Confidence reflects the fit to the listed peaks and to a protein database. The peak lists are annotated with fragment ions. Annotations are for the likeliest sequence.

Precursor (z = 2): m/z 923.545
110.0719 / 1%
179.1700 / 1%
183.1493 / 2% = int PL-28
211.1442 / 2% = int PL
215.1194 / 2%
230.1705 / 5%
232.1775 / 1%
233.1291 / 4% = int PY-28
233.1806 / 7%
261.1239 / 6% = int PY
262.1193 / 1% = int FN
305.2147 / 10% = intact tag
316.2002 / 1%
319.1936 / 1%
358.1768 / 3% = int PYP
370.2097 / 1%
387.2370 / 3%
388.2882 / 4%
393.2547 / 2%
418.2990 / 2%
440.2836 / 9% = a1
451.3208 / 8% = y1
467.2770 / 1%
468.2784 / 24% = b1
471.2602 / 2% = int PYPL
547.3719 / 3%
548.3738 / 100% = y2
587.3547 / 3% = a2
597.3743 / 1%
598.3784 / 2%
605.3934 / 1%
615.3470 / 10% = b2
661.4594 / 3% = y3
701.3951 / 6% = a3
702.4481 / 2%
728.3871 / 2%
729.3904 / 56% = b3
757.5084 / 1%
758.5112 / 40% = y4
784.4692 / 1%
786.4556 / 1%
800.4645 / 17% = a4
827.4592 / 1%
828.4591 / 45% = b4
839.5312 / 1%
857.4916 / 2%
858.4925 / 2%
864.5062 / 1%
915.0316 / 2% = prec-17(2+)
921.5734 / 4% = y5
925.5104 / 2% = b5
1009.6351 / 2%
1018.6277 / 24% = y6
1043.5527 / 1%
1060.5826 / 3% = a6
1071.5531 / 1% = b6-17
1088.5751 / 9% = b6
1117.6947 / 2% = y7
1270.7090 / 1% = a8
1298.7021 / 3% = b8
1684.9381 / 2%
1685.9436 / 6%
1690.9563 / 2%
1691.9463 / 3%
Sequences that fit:
1. [TMTpro]-YFNVPYPLPK[TMTpro] (high)
Matched intensity: 85%; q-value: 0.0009; Measured neutral mass: 1845.075 Da; Residues whose order the peaks leave open: none

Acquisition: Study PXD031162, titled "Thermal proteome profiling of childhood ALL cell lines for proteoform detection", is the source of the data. Sample source (organism): Homo sapiens. Sample details: material: cells; health: childhood B cell precursor acute lymphoblastic leukemia; extract: soluble protein after heat treatment; fraction: 57. The protease used was trypsin. Which instrument and fragmentation? Q Exactive HF and HCD.